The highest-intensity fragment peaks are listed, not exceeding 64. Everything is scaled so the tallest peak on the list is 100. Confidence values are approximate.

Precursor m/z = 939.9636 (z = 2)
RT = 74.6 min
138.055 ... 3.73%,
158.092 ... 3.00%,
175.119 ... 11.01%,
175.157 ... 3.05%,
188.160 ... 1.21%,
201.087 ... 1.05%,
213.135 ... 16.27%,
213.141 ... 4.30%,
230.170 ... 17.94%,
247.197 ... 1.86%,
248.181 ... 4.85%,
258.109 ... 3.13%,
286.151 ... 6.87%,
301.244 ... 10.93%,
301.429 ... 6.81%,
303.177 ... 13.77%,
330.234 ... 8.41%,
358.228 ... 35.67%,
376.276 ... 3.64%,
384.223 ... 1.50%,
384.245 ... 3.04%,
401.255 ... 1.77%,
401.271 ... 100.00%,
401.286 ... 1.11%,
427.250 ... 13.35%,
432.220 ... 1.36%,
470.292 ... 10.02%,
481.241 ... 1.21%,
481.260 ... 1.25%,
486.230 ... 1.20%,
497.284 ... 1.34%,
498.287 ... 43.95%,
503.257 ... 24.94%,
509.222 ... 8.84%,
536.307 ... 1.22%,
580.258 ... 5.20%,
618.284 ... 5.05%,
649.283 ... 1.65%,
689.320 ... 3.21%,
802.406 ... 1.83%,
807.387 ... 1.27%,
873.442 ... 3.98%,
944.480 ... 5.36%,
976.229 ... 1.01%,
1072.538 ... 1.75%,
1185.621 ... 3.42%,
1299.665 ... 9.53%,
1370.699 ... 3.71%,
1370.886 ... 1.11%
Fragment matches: 175.12 [y1+] | 303.18 [y2+] | 432.22 [y3+] | 503.26 [y4+] | 618.28 [y5+] | 689.32 [y6+] | 802.41 [y7+] | 873.44 [y8+] | 944.48 [y9+] | 1072.54 [y10+] | 1185.62 [y11+] | 1299.67 [y12+] | 1370.70 [y13+] | 358.23 [b1+] | 509.22 [b2+] | 580.26 [b3+] | 807.39 [b5+] | 158.09 [y1-NH3+] | 286.15 [y2-NH3+] | 486.23 [y4-NH3+] | 330.23 [a1+] | 258.11 [int(ADA)] | 384.22 [int(LQAA)] | 230.17 [tag ion]
Interpretation: (+229.16)-QC(+47.98)ANLQAAIADAEQR
Match probability: 90%
PTMs: a TMT 6/10/11-plex tag on the N-terminus and trioxidation on C2
Formula: C72[13C]4H128N23[15N]O29S
Mass error: +1.2 ppm
Cleavages seen: 14 of 14
Neutral mass: 1877.913 Da

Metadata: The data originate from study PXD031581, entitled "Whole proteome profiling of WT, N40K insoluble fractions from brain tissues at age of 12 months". organism=Mus musculus. Sample conditions: run type: fraction series; material: hippocampus; time: 12 months of age; extract: RIPA-insoluble fraction (8 M urea, 2% SDS); tmt mix: wild type and N40K transgenic; fraction: 30. The digesting enzyme was trypsin. Recorded with HCD fragmentation (instrument: Q Exactive HF).